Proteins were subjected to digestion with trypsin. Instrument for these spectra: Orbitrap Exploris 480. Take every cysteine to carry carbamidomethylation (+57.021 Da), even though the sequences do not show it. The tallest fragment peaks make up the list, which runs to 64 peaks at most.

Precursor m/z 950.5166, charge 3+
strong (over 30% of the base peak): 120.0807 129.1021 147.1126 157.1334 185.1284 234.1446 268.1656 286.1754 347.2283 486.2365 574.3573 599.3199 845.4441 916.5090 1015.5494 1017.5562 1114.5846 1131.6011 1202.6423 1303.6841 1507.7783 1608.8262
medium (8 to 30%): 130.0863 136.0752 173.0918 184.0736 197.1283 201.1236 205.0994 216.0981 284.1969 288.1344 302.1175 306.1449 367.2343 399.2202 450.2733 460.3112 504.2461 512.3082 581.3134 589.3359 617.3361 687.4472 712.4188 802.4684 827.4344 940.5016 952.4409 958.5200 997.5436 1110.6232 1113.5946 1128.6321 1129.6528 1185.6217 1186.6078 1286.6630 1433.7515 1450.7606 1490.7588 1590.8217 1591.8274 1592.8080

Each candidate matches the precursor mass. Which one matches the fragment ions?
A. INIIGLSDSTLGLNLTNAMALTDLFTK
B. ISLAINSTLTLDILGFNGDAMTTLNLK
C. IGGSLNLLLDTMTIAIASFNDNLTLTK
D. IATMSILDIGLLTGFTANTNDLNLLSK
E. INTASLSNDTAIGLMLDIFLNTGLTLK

D, IATMSILDIGLLTGFTANTNDLNLLSK. The b and y ion matches total 1 for A, 2 for B, 1 for C, 23 for D and 1 for E.

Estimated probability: 0.99
Peak identities: 120.0807 = imm F; 129.1021 = y1-H2O; 130.0863 = y1-NH3; 147.1126 = y1; 157.1334 = a2; 173.0918 = internal AT; 185.1284 = b2; 201.1236 = internal SI; 216.0981 = internal NT; 234.1446 = y2; 268.1656 = b3-H2O; 284.1969 = internal IGL; 286.1754 = b3; 288.1344 = internal TGF-H2O; 306.1449 = internal TGF; 347.2283 = y3; 460.3112 = y4; 486.2365 = b5-H2O; 504.2461 = b5; 574.3573 = y5; 589.3359 = a6; 599.3199 = b6-H2O; 617.3361 = b6; 687.4472 = y6; 802.4684 = y7; 827.4344 = b8-H2O; 845.4441 = b8; 916.5090 = y8; 958.5200 = b9; 997.5436 = b10-H2O; 1015.5494 = b10; 1017.5562 = y9; 1110.6232 = b11-H2O; 1113.5946 = y10-H2O; 1114.5846 = y10-NH3; 1128.6321 = b11; 1131.6011 = y10; 1185.6217 = y11-NH3; 1202.6423 = y11; 1286.6630 = y12-NH3; 1303.6841 = y12; 1450.7606 = y13; 1490.7588 = y14-NH3; 1507.7783 = y14; 1590.8217 = y15-H2O; 1608.8262 = y15